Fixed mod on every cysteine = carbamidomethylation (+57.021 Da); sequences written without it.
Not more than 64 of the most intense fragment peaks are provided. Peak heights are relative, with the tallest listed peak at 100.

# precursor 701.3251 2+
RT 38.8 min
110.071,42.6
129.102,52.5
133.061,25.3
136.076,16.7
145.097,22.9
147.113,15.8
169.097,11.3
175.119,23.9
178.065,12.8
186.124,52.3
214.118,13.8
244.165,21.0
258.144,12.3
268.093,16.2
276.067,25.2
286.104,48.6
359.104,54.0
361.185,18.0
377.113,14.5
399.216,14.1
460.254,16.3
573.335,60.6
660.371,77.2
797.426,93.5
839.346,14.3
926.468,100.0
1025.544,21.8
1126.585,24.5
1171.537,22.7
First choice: DCTVEHSIVGER
Reliability: 99%
Lower-ranked matches: none close
Precursor error: +0.2 ppm; Cleavages seen: 9 of 11; Residues the ladder does not order: D1-C2, G10-E11
Peak assignments:
110.071,H immonium
175.119,y(1)
276.067,b(2)
359.104,b(3)-H2O
361.185,y(3)
377.113,b(3)
399.216,y(7) 2+
460.254,y(4)
573.335,y(5)
660.371,y(6)
797.426,y(7)
926.468,y(8)
1025.544,y(9)
1126.585,y(10)

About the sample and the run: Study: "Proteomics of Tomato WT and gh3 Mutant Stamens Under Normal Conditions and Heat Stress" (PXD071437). Material from Solanum lycopersicum was analysed. Sample conditions: strain: Micro-Tom; material: stamens from 10 mm floral buds. Digest: trypsin. MS instrument: Q Exactive.